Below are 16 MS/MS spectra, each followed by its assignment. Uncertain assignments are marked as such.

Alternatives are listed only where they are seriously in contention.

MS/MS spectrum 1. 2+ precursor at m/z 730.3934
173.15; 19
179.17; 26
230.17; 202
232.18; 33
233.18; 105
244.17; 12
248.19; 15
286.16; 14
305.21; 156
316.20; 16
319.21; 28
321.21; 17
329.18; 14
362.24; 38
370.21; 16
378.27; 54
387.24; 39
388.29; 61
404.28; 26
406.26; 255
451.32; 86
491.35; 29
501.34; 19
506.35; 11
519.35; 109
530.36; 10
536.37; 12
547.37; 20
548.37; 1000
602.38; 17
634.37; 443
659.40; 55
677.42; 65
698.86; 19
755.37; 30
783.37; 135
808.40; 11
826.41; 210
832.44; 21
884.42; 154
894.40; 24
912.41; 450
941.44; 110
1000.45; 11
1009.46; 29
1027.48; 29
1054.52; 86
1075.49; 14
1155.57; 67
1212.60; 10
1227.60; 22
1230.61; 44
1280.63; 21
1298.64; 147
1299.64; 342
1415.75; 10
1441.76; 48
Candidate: [+304.2071]-TLDC[+45.9877]EPK[+304.2071] (high, 90%)
Ions assigned: whole tag at 305.21; a1 at 378.27; b1 at 406.26; y1 at 451.32; a2 at 491.35; b2-H2O at 501.34; b2 at 519.35; y2-H2O at 530.36; y2 at 548.37; b3 at 634.37; y3-H2O at 659.40; y3 at 677.42; a4 at 755.37; b4 at 783.37; y4-H2O at 808.40; y4 at 826.41; a5 at 884.42; b5-H2O at 894.40; b5 at 912.41; y5 at 941.44; b6 at 1009.46; y6 at 1054.52

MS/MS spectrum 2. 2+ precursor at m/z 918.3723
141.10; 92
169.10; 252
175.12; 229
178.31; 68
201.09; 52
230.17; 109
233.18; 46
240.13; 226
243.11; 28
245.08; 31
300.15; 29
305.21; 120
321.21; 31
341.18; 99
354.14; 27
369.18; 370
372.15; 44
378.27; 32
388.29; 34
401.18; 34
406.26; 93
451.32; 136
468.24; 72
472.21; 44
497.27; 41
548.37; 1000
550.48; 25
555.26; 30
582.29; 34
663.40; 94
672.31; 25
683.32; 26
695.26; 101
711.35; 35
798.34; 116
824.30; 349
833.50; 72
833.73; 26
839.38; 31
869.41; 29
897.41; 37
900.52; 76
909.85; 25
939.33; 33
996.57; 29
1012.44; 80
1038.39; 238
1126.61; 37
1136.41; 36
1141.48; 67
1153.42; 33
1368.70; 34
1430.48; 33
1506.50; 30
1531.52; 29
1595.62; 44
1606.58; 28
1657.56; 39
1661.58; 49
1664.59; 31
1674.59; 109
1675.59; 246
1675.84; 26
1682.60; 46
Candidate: [+304.2071]-TC[+45.9877]QDVDEC[+45.9877]QQDR (high, 90%)
Organism: Mus musculus
Ions assigned: y1 at 175.12; whole tag at 305.21; int QQD at 372.15; a1 at 378.27; y3-NH3 at 401.18; b1 at 406.26; b2 at 555.26; b3 at 683.32; y5 at 695.26; b4 at 798.34; y6 at 824.30; a5 at 869.41; b5 at 897.41; prec-NH3++ at 909.85; y7 at 939.33; b6 at 1012.44; y8 at 1038.39; b7 at 1141.48; y9 at 1153.42; y11 at 1430.48

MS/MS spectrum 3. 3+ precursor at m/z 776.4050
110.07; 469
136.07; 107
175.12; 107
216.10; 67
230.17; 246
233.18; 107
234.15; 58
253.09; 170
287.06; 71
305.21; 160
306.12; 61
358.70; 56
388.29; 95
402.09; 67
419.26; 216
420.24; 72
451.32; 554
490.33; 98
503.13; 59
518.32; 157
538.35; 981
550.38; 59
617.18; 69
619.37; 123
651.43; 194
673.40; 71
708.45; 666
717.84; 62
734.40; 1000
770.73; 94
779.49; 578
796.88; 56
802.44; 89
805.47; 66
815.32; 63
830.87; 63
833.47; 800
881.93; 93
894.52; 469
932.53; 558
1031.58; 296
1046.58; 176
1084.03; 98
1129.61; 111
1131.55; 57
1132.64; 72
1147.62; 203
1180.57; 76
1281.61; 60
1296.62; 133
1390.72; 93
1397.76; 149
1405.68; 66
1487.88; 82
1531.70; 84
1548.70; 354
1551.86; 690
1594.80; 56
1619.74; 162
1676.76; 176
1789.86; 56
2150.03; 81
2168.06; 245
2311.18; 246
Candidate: [+304.2071]-NVTDVVNTC[+45.9877]HDAGISK[+304.2071] (high, 90%)
Organism: Mus musculus
Ions assigned: imm(H) at 110.07; int NT at 216.10; int HD at 253.09; int C[+45.9877]H at 287.06; whole tag at 305.21; int C[+45.9877]HD at 402.09; b1 at 419.26; y1 at 451.32; a2 at 490.33; int TC[+45.9877]HD at 503.13; b2 at 518.32; y2 at 538.35; b3 at 619.37; y3 at 651.43; y4 at 708.45; b4 at 734.40; prec-NH3+++ at 770.73; y5 at 779.49; a5 at 805.47; b5 at 833.47; y6 at 894.52; b6 at 932.53; y7 at 1031.58; b7 at 1046.58; b8-H2O at 1129.61; b8 at 1147.62; y8 at 1180.57; y9 at 1281.61; b9 at 1296.62; b11 at 1548.70; b12 at 1619.74; b13 at 1676.76; b14 at 1789.86

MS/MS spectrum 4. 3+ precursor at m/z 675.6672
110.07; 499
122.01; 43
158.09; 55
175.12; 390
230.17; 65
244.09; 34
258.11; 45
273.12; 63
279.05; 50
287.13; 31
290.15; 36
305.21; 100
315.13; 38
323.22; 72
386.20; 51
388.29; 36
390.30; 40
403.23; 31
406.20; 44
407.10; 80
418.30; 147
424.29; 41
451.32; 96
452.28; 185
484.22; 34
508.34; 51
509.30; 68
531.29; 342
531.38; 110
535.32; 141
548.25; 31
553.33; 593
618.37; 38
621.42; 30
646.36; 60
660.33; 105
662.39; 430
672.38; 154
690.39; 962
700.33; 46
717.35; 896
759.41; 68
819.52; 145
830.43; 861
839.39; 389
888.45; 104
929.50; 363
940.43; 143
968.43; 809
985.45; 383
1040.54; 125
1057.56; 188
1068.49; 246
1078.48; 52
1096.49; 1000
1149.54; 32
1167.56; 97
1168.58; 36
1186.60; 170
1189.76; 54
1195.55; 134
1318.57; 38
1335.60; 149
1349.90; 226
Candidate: [+304.2071]-FTHC[+45.9877]EQVLGEGALDR (high, 90%)
Organism: Mus musculus
Ions assigned: imm(H) at 110.07; y1-NH3 at 158.09; y1 at 175.12; int GEG at 244.09; int EQ at 258.11; y2-NH3 at 273.12; int C[+45.9877]E at 279.05; y2 at 290.15; whole tag at 305.21; int GEGA at 315.13; y3-NH3 at 386.20; y3 at 403.23; int C[+45.9877]EQ at 407.10; a1 at 424.29; b1 at 452.28; y5 at 531.29; b2-H2O at 535.32; b2 at 553.33; y6 at 660.33; a3 at 662.39; b3-H2O at 672.38; b3 at 690.39; y7-NH3 at 700.33; y7 at 717.35; y8 at 830.43; b4 at 839.39; y9 at 929.50; a5 at 940.43; b5 at 968.43; y10-NH3 at 1040.54; y10 at 1057.56; a6 at 1068.49; b6-H2O at 1078.48; b6 at 1096.49; a7 at 1167.56; y11-H2O at 1168.58; y11 at 1186.60; b7 at 1195.55; y12-NH3 at 1318.57; y12 at 1335.60

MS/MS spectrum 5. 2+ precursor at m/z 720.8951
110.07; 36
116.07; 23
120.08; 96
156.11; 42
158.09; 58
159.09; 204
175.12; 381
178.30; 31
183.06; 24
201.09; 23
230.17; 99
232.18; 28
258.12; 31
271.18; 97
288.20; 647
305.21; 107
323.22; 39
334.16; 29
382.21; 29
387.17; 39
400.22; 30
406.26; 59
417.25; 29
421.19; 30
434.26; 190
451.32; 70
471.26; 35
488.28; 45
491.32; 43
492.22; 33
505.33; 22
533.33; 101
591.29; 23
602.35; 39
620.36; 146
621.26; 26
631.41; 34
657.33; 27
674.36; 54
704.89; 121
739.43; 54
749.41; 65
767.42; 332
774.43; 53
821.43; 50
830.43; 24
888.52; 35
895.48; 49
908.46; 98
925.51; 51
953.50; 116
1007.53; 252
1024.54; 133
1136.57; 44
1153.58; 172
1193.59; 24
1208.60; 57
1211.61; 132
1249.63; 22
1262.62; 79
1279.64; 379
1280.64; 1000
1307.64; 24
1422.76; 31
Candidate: (tmtpro)-EVSFWAELR (very high, 99%)
Matched intensity: 60%
Organism: Mus musculus
Ions assigned: imm(F) at 120.08; y1-NH3 at 158.09; imm(W) at 159.09; y1 at 175.12; int AE at 201.09; int WA at 258.12; y2-NH3 at 271.18; y2 at 288.20; whole tag at 305.21; int FW at 334.16; int WAE at 387.17; y3-NH3 at 400.22; a1 at 406.26; y3 at 417.25; int SFW at 421.19; b1 at 434.26; y4-NH3 at 471.26; y4 at 488.28; int SFWA at 492.22; a2 at 505.33; b2 at 533.33; b3-H2O at 602.35; b3 at 620.36; y5-NH3 at 657.33; y5 at 674.36; a4 at 739.43; b4-H2O at 749.41; b4 at 767.42; y6 at 821.43; y7 at 908.46; a5 at 925.51; b5 at 953.50; y8 at 1007.53; b6 at 1024.54; b7 at 1153.58

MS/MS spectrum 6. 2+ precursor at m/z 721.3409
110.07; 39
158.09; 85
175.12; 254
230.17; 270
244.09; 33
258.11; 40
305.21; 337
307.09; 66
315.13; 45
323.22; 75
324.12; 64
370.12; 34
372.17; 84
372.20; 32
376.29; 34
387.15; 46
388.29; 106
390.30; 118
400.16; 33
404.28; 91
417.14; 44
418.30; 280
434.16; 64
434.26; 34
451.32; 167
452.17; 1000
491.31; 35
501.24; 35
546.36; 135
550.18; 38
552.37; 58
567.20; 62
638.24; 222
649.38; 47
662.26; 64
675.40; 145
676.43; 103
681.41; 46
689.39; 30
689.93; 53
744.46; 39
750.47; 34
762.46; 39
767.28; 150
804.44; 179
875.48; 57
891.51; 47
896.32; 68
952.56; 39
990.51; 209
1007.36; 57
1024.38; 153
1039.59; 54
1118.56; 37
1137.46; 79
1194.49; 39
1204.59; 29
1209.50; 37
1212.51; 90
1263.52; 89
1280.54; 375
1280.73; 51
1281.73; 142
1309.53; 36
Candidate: [+304.2071]-LQEEADQC[+45.9877]R (high, 90%)
Organism: Mus musculus
Ions assigned: y1-NH3 at 158.09; y1 at 175.12; int DQ at 244.09; int QE at 258.11; whole tag at 305.21; y2-NH3 at 307.09; int ADQ at 315.13; y2 at 324.12; int QEE at 387.15; a1 at 390.30; b1 at 418.30; y3-H2O at 434.16; y3 at 452.17; b2 at 546.36; y4-NH3 at 550.18; y4 at 567.20; y5 at 638.24; b3 at 675.40; y6 at 767.28; b4 at 804.44; b5 at 875.48; y7 at 896.32; b6 at 990.51; y8-NH3 at 1007.36; y8 at 1024.38; b7 at 1118.56

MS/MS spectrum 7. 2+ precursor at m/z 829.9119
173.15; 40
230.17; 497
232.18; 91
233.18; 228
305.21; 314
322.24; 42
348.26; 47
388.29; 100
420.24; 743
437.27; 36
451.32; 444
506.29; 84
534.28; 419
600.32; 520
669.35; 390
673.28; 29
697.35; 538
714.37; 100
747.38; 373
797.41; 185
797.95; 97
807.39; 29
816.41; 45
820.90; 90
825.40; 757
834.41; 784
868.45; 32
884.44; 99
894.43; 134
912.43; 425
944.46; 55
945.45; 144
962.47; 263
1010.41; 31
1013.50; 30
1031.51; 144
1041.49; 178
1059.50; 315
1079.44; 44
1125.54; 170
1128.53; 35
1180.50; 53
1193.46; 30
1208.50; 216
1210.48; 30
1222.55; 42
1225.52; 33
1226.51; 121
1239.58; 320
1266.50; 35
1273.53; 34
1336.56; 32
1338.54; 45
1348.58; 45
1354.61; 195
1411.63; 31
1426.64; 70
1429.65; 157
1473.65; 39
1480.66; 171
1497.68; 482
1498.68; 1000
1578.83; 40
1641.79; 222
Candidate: [+304.2071]-DNYQSFC[+45.9877]K[+304.2071] (high, 90%)
Organism: Mus musculus
Ions assigned: whole tag at 305.21; b1 at 420.24; y1 at 451.32; a2 at 506.29; b2 at 534.28; y2 at 600.32; a3 at 669.35; b3 at 697.35; y3 at 747.38; a4 at 797.41; b4-H2O at 807.39; y4-H2O at 816.41; prec-H2O++ at 820.90; b4 at 825.40; y4 at 834.41; a5 at 884.44; b5-H2O at 894.43; b5 at 912.43; y5-H2O at 944.46; y5-NH3 at 945.45; y5 at 962.47; a6 at 1031.51; b6-H2O at 1041.49; b6 at 1059.50; y6 at 1125.54; a7 at 1180.50; b7 at 1208.50; y7-NH3 at 1222.55; y7 at 1239.58

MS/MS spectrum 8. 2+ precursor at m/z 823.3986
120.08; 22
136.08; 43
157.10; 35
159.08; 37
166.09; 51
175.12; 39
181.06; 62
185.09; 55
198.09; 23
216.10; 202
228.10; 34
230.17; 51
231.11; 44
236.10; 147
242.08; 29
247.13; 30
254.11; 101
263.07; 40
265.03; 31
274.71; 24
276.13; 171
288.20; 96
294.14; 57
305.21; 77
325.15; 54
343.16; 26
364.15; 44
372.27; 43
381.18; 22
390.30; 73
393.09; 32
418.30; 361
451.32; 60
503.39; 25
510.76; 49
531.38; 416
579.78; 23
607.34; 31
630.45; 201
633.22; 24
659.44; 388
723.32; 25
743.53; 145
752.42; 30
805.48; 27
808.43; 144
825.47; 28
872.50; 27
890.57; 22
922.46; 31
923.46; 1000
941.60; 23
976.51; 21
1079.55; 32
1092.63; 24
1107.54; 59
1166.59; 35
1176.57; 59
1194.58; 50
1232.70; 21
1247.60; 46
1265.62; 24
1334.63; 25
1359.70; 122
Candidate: [+304.2071]-LLQC[+45.9877]DPSSASQF (high, 90%)
Ions assigned: imm(F) at 120.08; int PS-CO at 157.10; int SA at 159.08; y1 at 166.09; int PS at 185.09; int SQ-H2O at 198.09; int SQ at 216.10; int C[+45.9877]D at 265.03; y2-H2O at 276.13; y2 at 294.14; whole tag at 305.21; int PSSA at 343.16; y3-NH3 at 364.15; y3 at 381.18; a1 at 390.30; int QC[+45.9877]D at 393.09; b1 at 418.30; a2 at 503.39; b2 at 531.38; b3 at 659.44; y7 at 723.32; b4 at 808.43; b5 at 923.46; a7 at 1079.55; b7 at 1107.54; a8 at 1166.59; b8-H2O at 1176.57; b8 at 1194.58; b9-H2O at 1247.60; b9 at 1265.62; b10-H2O at 1334.63

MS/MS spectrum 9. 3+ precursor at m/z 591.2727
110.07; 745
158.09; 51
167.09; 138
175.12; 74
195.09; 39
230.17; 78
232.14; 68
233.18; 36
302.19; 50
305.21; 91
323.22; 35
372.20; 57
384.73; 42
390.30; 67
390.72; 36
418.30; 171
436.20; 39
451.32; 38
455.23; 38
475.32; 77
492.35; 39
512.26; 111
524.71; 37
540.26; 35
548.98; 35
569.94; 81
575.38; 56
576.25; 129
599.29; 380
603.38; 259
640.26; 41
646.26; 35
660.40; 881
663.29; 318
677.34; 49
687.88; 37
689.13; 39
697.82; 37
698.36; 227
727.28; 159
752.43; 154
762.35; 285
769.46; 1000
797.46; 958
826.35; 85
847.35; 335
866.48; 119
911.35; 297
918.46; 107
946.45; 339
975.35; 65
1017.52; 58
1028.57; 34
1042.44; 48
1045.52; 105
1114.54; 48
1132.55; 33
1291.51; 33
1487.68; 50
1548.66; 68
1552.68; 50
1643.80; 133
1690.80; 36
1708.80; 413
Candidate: [+304.2071]-IGQGHC[+45.9877]VSGM[+15.9949]GM[+15.9949]GR (high, 90%)
Organism: Mus musculus
Ions assigned: imm(H) at 110.07; y1-NH3 at 158.09; int GH-CO at 167.09; y1 at 175.12; int GH at 195.09; y2 at 232.14; whole tag at 305.21; y4-CH4SO at 372.20; a1 at 390.30; b5-NH3++ at 390.72; b1 at 418.30; y4 at 436.20; b2 at 475.32; prec-CH4SO+++ at 569.94; a3 at 575.38; y6-CH4SO at 576.25; b3 at 603.38; y6 at 640.26; b4 at 660.40; y7-CH4SO at 663.29; y7 at 727.28; y8-CH4SO at 762.35; a5 at 769.46; b5 at 797.46; y8 at 826.35; y9-CH4SO at 911.35; a6 at 918.46; b6 at 946.45; y9 at 975.35; a7 at 1017.52; b7 at 1045.52; b8-H2O at 1114.54; b8 at 1132.55

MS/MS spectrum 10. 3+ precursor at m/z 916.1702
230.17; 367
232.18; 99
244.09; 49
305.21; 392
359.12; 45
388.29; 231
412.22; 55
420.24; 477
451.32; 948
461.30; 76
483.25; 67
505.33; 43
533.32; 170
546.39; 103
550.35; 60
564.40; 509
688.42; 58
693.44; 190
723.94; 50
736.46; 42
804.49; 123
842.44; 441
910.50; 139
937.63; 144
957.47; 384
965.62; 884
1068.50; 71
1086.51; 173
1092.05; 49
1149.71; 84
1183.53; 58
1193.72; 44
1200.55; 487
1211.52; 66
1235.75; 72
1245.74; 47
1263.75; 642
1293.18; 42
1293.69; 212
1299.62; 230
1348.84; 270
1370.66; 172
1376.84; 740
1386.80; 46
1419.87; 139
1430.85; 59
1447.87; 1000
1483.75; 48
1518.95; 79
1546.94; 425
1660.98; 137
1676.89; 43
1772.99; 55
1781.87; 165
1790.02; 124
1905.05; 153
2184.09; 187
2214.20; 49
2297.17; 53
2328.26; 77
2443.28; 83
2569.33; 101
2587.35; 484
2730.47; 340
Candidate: [+304.2071]-DLK[+304.2071]PSNLAVNEDC[+45.9877]ELK[+304.2071] (high, 90%)
Organism: Mus musculus
Ions assigned: int NE at 244.09; whole tag at 305.21; int NED at 359.12; int PSNL at 412.22; b1 at 420.24; y1 at 451.32; int PSNLA at 483.25; a2 at 505.33; b2 at 533.32; y2-H2O at 546.39; y2 at 564.40; y3 at 693.44; y4 at 842.44; prec-NH3+++ at 910.50; a3 at 937.63; y5 at 957.47; b3 at 965.62; y6-H2O at 1068.50; y6 at 1086.51; b14++ at 1092.05; b5 at 1149.71; y7-NH3 at 1183.53; y7 at 1200.55; a6 at 1235.75; b6-H2O at 1245.74; b6 at 1263.75; y8 at 1299.62; a7 at 1348.84; y9 at 1370.66; b7 at 1376.84; a8 at 1419.87; b8-NH3 at 1430.85; b8 at 1447.87; y10 at 1483.75; a9 at 1518.95; b9 at 1546.94; b10 at 1660.98; b11-NH3 at 1772.99; y13 at 1781.87; b11 at 1790.02; b12 at 1905.05

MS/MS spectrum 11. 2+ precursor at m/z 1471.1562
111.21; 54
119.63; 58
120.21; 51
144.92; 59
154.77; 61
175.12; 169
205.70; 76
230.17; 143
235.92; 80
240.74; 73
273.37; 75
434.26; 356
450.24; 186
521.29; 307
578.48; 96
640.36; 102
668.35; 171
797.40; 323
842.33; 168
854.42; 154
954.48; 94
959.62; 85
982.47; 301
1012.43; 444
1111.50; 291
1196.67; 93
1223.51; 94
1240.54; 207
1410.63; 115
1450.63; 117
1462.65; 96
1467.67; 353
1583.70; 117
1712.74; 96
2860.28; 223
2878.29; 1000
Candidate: [+304.2071]-ESFEGQM[+15.9949]TEDNIEVGIC[+45.9877]NEAGFR (high, 90%)
Organism: Mus musculus
Ions assigned: y1 at 175.12; b1 at 434.26; y4 at 450.24; b2 at 521.29; a3 at 640.36; b3 at 668.35; b4 at 797.40; y7 at 842.33; b5 at 854.42; a6 at 954.48; b6 at 982.47; y9 at 1012.43; y10 at 1111.50; y11-NH3 at 1223.51; y11 at 1240.54; b10-CH4SO at 1410.63; y13-NH3 at 1450.63; prec-NH3++ at 1462.65; y13 at 1467.67

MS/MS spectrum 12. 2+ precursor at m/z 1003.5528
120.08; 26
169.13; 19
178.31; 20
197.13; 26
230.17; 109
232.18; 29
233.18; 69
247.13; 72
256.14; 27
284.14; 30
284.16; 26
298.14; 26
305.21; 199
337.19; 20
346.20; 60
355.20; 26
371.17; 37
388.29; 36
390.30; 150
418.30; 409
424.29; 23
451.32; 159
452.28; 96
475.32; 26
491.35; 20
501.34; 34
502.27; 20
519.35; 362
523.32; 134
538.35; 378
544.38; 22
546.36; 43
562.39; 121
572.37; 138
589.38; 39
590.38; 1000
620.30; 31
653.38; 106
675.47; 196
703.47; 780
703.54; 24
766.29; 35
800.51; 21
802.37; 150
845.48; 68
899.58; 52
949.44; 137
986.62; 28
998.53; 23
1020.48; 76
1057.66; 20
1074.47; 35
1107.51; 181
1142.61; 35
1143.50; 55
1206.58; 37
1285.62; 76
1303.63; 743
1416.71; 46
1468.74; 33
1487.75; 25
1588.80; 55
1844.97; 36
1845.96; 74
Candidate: [+304.2071]-LTAIPVSAFC[+45.9877]DSK[+304.2071] (high, 90%)
Organism: Mus musculus
Ions assigned: imm(F) at 120.08; int PV-CO at 169.13; int PV at 197.13; int PVS at 284.16; whole tag at 305.21; int PVSA at 355.20; a1 at 390.30; b1 at 418.30; y1 at 451.32; a2 at 491.35; b2-H2O at 501.34; int PVSAF at 502.27; b2 at 519.35; y2 at 538.35; a3 at 562.39; b3-H2O at 572.37; b3 at 590.38; y3 at 653.38; a4 at 675.47; b4 at 703.47; b5 at 800.51; y4 at 802.37; b6 at 899.58; y5 at 949.44; b7 at 986.62; y6 at 1020.48; b8 at 1057.66; y7 at 1107.51; y8 at 1206.58; y9-H2O at 1285.62; y9 at 1303.63; y10 at 1416.71; b11 at 1468.74; y11 at 1487.75; y12 at 1588.80

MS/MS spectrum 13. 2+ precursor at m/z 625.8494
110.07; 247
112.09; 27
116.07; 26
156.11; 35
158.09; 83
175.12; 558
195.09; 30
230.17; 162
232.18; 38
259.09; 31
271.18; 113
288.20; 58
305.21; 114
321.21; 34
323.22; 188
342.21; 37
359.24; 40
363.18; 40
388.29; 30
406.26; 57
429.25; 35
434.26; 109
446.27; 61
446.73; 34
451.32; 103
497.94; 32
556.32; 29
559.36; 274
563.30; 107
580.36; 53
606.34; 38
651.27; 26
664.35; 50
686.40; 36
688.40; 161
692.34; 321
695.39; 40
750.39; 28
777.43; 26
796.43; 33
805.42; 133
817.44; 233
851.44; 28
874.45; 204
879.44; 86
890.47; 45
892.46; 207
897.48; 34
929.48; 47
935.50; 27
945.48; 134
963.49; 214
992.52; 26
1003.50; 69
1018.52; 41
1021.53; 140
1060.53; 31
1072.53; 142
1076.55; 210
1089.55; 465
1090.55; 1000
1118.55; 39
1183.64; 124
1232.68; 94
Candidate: (tmtpro)-EEELSAIR (low, 60%); else (tmtpro)-EEELSALR (very low, 35%)
Ions assigned under the best match: imm(R-NH3) at 112.09; y1-NH3 at 158.09; y1 at 175.12; int EE at 259.09; y2-NH3 at 271.18; y2 at 288.20; whole tag at 305.21; y3-NH3 at 342.21; y3 at 359.24; a1 at 406.26; y4-NH3 at 429.25; b1 at 434.26; y4 at 446.27; y5 at 559.36; b2 at 563.30; a3 at 664.35; y6 at 688.40; b3 at 692.34; a4 at 777.43; b4 at 805.42; y7 at 817.44; b5-H2O at 874.45; b5 at 892.46; a6 at 935.50; b6-H2O at 945.48; b6 at 963.49

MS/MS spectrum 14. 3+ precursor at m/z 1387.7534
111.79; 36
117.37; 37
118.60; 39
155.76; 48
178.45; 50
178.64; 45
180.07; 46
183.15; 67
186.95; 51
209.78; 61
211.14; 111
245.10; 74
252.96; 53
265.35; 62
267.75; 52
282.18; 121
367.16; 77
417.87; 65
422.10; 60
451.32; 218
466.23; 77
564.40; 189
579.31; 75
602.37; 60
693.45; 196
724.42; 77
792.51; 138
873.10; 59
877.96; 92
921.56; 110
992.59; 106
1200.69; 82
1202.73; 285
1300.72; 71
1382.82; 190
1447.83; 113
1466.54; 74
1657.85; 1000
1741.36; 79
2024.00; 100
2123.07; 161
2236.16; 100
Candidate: (tmtpro)-EAVRPSAVGEGQGDPPGDVLPTPLAPM(ox)PLAEVELK(tmtpro) (high, 90%)
Matched intensity: 74%
Organism: Mus musculus
Ions assigned: int LP-CO at 183.15; int LP at 211.14; int PM(ox) at 245.10; int PLA at 282.18; int GDPP at 367.16; y1 at 451.32; int PPGDV at 466.23; y2 at 564.40; int PPGDVL at 579.31; y3 at 693.45; y4 at 792.51; b15++ at 877.96; y5 at 921.56; y6 at 992.59; y8 at 1202.73; b10 at 1300.72; y10-CH4SO at 1382.82; b14 at 1657.85; b18 at 2024.00; b19 at 2123.07; b20 at 2236.16

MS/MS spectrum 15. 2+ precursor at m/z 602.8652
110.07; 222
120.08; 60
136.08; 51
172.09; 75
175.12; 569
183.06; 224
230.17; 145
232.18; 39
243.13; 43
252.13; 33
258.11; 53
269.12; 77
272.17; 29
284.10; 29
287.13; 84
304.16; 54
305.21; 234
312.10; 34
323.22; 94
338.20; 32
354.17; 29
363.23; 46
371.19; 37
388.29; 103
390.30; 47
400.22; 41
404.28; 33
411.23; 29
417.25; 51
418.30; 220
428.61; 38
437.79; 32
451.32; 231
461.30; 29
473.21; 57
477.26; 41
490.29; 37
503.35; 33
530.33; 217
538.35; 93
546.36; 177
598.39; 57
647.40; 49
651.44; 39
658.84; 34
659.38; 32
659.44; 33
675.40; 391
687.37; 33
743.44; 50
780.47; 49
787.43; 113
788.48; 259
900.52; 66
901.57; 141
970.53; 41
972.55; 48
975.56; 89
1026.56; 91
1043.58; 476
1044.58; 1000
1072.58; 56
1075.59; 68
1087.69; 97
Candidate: (tmtpro)-LQEILER (high, 85%); else (tmtpro)-LQELLER (very low, 10%)
Matched intensity: 38%
Ions assigned under the best match: y1 at 175.12; y2-NH3 at 287.13; y2 at 304.16; whole tag at 305.21; int QEI at 371.19; a1 at 390.30; y3-NH3 at 400.22; y3 at 417.25; b1 at 418.30; y4 at 530.33; b2 at 546.36; a3 at 647.40; y5 at 659.38; b3 at 675.40; y6 at 787.43; b4 at 788.48; b5 at 901.57

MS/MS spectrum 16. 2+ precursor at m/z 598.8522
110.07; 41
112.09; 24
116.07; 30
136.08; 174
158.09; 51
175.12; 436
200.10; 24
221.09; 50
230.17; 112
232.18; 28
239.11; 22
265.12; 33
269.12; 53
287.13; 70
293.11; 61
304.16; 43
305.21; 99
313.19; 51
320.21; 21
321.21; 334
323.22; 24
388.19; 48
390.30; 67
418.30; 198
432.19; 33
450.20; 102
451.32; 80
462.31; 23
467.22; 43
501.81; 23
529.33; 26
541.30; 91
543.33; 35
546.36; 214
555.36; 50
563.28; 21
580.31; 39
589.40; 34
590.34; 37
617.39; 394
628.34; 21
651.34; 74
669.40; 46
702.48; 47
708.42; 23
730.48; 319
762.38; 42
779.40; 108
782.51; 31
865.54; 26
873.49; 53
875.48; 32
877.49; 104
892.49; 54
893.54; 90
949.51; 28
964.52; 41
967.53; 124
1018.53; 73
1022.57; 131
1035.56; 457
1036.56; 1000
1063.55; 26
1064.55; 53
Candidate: (tmtpro)-LQALYER (very high, 99%)
Matched intensity: 46%
Organism: Mus musculus
Ions assigned: imm(R-NH3) at 112.09; imm(Y) at 136.08; y1-NH3 at 158.09; y1 at 175.12; int QA at 200.10; int YE-CO at 265.12; y2-NH3 at 287.13; int YE at 293.11; y2 at 304.16; whole tag at 305.21; int QAL at 313.19; a1 at 390.30; b1 at 418.30; y3-NH3 at 450.20; y3 at 467.22; b2-NH3 at 529.33; b2 at 546.36; y4-NH3 at 563.28; y4 at 580.31; a3 at 589.40; prec-NH3++ at 590.34; b3 at 617.39; y5 at 651.34; a4 at 702.48; b4 at 730.48; y6-NH3 at 762.38; y6 at 779.40; a5 at 865.54; b5 at 893.54

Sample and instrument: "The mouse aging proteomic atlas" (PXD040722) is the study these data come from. The sample derives from Mus musculus. Digestion protease: trypsin. Spectrometer: Orbitrap Fusion Lumos.